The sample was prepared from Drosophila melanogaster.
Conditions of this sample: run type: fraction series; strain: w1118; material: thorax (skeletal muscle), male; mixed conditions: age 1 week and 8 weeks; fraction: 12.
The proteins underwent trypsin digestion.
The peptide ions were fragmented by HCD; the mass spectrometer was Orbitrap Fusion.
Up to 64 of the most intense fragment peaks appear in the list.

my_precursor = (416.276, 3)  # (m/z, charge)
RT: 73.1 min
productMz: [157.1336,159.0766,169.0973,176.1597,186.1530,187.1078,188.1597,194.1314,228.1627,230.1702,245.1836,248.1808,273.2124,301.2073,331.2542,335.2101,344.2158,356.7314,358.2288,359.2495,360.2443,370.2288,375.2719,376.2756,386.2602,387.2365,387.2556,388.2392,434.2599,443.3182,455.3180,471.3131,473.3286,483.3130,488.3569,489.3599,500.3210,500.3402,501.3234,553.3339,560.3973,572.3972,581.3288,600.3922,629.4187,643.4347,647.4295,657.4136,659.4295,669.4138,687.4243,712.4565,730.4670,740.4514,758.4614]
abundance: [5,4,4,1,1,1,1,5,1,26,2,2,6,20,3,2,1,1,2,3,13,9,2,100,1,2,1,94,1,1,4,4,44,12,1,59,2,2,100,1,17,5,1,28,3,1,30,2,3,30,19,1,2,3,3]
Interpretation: (+229.16)-ASIVSALK(+229.16) (confidence 0.99)
Modified residues: a TMT 6/10/11-plex tag on the N-terminus and a TMT 6/10/11-plex tag on K8 | Elemental formula: C51[13C]8H105N11[15N]2O15 | Monoisotopic mass: 1245.8062 Da | Share of listed intensity explained: 92% | Cleavages seen: 7 of 7 | Source protein: PDZ and LIM domain protein Zasp (Zasp52, A1ZA47) | Protein's organism: Drosophila melanogaster | Observed mass: 1245.806 Da | Order taken from the database: none
Peaks accounted for:
y1 376.2756
y2 489.3599
y2 2+ 245.1836
y3 560.3973
y4 647.4295
b1 301.2073
b2 388.2392
b3 501.3234
b4 600.3922
b5 687.4243
b6 758.4614
y1-NH3 359.2495
y4-H2O 629.4187
b2-H2O 370.2288
b3-H2O 483.3130
b5-H2O 669.4138
b6-H2O 740.4514
a1 273.2124
a2 360.2443
a3 473.3286
a4 572.3972
a5 659.4295
a6 730.4670
internal SA 159.0766
internal VS-H2O 169.0973
internal VS 187.1078
cleaved tag 230.1702